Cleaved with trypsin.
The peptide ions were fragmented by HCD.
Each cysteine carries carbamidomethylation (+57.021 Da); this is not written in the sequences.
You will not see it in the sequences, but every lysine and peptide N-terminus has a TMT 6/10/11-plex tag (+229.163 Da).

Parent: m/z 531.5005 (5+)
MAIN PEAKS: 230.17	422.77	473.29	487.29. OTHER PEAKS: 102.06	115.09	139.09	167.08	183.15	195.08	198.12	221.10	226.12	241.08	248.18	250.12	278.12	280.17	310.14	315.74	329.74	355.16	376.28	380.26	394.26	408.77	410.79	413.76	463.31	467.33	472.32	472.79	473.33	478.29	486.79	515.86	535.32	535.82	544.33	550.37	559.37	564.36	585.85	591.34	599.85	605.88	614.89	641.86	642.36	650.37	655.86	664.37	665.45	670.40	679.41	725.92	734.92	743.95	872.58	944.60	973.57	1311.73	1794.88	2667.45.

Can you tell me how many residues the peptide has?
It contains 15 residues.

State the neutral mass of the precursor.
It comes to 2652.466 Da, via (m/z − 1.00728) × 5.

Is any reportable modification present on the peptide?
Yes; phosphorylation on S10.

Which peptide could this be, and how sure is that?
KAEGEPQEES[Phospho]PLKSK (confidence 0.99)

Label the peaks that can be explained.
[(376.28, "y1"), (463.31, "y2"), (410.79, "y3++"), (467.33, "y4++"), (515.86, "y5++"), (329.74, "b2++"), (394.26, "b3++"), (422.77, "b4++"), (973.57, "b5"), (487.29, "b5++"), (535.82, "b6++"), (599.85, "b7++"), (664.37, "b8++"), (550.37, "y6-H3PO4++"), (614.89, "y7-H3PO4++"), (679.41, "y8-H3PO4++"), (413.76, "b4-H2O++"), (478.29, "b5-H2O++"), (655.86, "b8-NH3++"), (198.12, "internal PQ-CO"), (226.12, "internal PQ"), (355.16, "internal EPQ"), (102.06, "imm(E)"), (230.17, "intact tag")]

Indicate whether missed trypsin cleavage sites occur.
2 altogether: after K1 and K13.

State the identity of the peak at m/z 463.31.
The identity of the m/z 463.31 peak is y2: the last 2 residues (SK), charge 1+.

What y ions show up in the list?
y1, y2, y3, y4 and y5.